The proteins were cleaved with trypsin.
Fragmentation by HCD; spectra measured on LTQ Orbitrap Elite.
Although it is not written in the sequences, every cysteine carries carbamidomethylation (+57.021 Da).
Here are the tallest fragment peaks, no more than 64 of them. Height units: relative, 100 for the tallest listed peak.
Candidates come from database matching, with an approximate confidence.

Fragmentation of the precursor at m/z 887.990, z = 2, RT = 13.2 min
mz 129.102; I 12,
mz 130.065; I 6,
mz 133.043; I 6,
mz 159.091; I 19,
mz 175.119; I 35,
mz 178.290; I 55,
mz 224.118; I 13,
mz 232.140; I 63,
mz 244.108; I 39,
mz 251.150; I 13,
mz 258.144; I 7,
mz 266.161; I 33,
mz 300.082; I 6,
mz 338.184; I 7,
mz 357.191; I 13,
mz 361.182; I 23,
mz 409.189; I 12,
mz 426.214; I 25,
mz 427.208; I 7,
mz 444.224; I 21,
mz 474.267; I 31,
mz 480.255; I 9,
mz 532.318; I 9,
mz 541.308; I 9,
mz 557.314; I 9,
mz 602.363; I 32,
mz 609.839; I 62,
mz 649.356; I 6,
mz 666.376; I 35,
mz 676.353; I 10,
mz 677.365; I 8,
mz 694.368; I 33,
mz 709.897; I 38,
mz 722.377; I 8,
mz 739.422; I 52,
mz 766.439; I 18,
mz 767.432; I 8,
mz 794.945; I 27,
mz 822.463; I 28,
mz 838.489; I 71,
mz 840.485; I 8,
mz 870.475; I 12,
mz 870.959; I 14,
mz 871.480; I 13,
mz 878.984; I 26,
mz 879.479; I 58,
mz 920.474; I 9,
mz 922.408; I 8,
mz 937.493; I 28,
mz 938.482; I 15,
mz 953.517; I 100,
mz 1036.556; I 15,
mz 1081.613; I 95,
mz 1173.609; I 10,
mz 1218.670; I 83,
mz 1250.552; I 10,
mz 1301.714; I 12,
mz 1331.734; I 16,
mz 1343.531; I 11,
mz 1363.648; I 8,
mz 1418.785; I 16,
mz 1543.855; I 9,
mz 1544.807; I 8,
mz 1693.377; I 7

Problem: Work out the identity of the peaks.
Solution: y8 953.517 | y9 1081.613 | y10 1218.670 | y7 838.489 | y2 232.140 | y10^2+ 609.839 | parent-NH3^2+ 879.479 | y6 739.422 | b2 244.108 | y12^2+ 709.897 | y1 175.119 | y11^2+ 666.376 | int(HK) 266.161 | b6 694.368 | y5 602.363 | y4 474.267 | b8 937.493 | b7 822.463 | y14^2+ 794.945 | parent-H2O^2+ 878.984 | b4-H2O 426.214 | y3 361.182 | b4 444.224 | W immonium 159.091 | y13^2+ 766.439 | y12 1418.785 | b9 1036.556 | b3 357.191 | int(LH) 251.150 | b11 1301.714 | b6-H2O 676.353 | b10 1173.609 | y9^2+ 541.308 | b5 557.314 | int(HKDV) 480.255 | int(SLH) 338.184 | int(GLS) 258.144

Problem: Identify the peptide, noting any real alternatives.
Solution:
  WGLSLHKDVHKIEGR	99%